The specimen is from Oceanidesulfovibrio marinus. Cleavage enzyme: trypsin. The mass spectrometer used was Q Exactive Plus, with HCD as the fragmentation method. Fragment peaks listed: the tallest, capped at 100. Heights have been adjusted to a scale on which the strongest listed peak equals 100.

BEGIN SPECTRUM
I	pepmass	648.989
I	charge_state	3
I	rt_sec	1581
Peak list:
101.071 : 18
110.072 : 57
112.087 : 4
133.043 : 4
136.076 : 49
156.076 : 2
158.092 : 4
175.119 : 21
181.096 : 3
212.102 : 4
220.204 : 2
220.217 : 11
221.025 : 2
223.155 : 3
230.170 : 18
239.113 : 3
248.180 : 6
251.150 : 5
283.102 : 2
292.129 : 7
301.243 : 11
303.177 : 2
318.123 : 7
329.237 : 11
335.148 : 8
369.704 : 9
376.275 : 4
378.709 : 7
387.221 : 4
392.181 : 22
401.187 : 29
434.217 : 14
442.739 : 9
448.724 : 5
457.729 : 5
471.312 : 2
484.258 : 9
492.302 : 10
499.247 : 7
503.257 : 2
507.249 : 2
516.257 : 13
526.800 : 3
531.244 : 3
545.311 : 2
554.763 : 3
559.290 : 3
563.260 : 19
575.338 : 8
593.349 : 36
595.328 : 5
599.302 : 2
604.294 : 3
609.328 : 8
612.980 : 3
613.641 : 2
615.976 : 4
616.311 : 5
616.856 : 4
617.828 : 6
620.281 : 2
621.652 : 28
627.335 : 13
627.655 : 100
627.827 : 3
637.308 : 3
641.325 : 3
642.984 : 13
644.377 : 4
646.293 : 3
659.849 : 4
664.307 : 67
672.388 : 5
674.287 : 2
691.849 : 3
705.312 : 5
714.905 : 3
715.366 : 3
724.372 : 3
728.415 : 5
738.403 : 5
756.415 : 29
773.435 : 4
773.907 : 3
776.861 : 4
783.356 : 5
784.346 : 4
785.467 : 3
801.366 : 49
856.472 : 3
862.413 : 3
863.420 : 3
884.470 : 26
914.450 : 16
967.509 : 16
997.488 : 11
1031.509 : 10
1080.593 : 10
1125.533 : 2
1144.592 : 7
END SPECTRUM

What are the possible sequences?
(tmt)-VYTYQM(ox)LHTEVC(cam)R (confidence 99%)

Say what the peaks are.
627.655 is precursor-CH4SO+++ | 664.307 is y5 | 110.072 is H immonium | 136.076 is Y immonium | 801.366 is y6 | 593.349 is b3 | 756.415 is b4 | 401.187 is y6++ | 884.470 is b5 | 392.181 is y6-H2O++ | 175.119 is y1 | 563.260 is y4 | 101.071 is Q immonium | 230.170 is intact tag | 967.509 is b6-CH4SO | 914.450 is y7 | 434.217 is y3 | 642.984 is precursor-H2O+++ | 329.237 is b1 | 997.488 is y8-CH4SO | 301.243 is a1 | 1080.593 is b7-CH4SO | 1031.509 is b6 | 492.302 is b2 | 575.338 is b3-H2O | 335.148 is y2 | 292.129 is YQ internal | 318.123 is y2-NH3 | 499.247 is y8-CH4SO++ | 1144.592 is b7 | 448.724 is y7-H2O++ | 251.150 is LH internal | 728.415 is a4 | 783.356 is y6-H2O | 457.729 is y7++ | 738.403 is b4-H2O | 133.043 is C(cam) immonium | 158.092 is y1-NH3 | 112.087 is R-NH3 immonium | 784.346 is y6-NH3 | 239.113 is HT internal | 223.155 is LH-CO internal | 641.325 is b8++ | 531.244 is y8++ | 646.293 is y5-H2O | 856.472 is a5 | 691.849 is b9++

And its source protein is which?
Acetyl-coenzyme A synthetase (acs, A0ABX6NI47), residues 117 to 129.